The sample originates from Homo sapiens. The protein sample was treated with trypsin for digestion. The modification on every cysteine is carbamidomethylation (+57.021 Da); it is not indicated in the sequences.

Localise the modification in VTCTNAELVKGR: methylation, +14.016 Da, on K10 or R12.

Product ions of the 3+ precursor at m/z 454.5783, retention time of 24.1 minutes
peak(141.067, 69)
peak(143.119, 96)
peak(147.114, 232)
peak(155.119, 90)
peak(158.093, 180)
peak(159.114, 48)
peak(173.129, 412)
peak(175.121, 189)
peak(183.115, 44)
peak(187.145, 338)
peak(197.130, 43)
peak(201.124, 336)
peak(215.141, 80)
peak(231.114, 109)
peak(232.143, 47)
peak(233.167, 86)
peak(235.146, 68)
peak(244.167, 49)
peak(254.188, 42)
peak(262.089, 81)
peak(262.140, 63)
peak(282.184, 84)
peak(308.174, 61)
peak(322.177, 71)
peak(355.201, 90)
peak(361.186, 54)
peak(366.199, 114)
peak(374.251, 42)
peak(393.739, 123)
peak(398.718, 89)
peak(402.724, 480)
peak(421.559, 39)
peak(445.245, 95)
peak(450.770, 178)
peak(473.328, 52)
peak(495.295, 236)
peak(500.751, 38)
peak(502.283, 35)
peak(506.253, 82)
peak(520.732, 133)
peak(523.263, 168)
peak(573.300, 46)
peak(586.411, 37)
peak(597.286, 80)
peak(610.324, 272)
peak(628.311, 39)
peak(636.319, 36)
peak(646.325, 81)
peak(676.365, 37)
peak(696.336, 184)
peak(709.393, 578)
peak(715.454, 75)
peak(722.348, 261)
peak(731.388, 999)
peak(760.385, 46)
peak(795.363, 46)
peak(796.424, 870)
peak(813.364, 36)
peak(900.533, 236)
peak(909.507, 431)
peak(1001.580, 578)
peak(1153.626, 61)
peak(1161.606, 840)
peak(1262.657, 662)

Judged by y1 at 175.121 and y2 at 232.143, the fit is to K10 and not to R12. The site is K10, that is, VTCTNAELVK(me)GR.

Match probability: 90%
Fragment ions: y1 (175.121); y2 (232.143); y3 (374.251); y4 (473.328); y5 (586.411); y6 (715.454); y7++ (393.739); y8 (900.533); y8++ (450.770); y9 (1001.580); y10 (1161.606); y11 (1262.657); y11+++ (421.559); b2 (201.124); y1-NH3 (158.093); b2-H2O (183.115); a2 (173.129)